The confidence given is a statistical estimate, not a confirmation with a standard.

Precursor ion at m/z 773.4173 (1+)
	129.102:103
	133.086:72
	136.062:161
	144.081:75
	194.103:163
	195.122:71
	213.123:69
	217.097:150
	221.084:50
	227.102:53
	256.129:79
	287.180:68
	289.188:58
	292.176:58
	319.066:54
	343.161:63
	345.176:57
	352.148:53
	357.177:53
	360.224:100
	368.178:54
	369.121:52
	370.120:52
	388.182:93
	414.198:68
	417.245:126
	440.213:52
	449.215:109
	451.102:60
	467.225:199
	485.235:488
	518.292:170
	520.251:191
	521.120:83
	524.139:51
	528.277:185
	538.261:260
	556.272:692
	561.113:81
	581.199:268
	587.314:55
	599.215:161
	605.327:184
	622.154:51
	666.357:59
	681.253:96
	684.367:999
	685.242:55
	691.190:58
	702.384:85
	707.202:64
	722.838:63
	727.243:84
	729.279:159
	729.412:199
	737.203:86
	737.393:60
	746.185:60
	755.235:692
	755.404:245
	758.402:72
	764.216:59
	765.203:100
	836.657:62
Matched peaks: 289.19 (y3+); 360.22 (y4+); 417.25 (y5+); 518.29 (y6+); 605.33 (y7+); 256.13 (b3+); 357.18 (b4+); 414.20 (b5+); 485.24 (b6+); 556.27 (b7+); 684.37 (b8+); 587.31 (y7-H2O+); 467.23 (b6-H2O+); 538.26 (b7-H2O+); 666.36 (b8-H2O+); 528.28 (a7+); 755.40 (p-H2O+)
Rank 1: PASTGAAKA 0.99
Chemical formula: C32H56N10O12
Monoisotopic mass: 772.4079 Da
Mass error: +2.7 ppm
Explained intensity: 46%
Backbone bonds with an ion: 7 of 8
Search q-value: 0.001
Measured neutral mass: 772.410 Da
Order not fixed by the main ion series: P1-A2

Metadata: Organism: Homo sapiens. Recorded for this sample: strain: A375; material: melanoma cells; genotype: wild type; extract: MHC class I immunopeptides (mild acid elution); method: Orbitrap Astral, data dependent acquisition. Which protease was used? None; the peptides were measured undigested. Fragmentation type: HCD.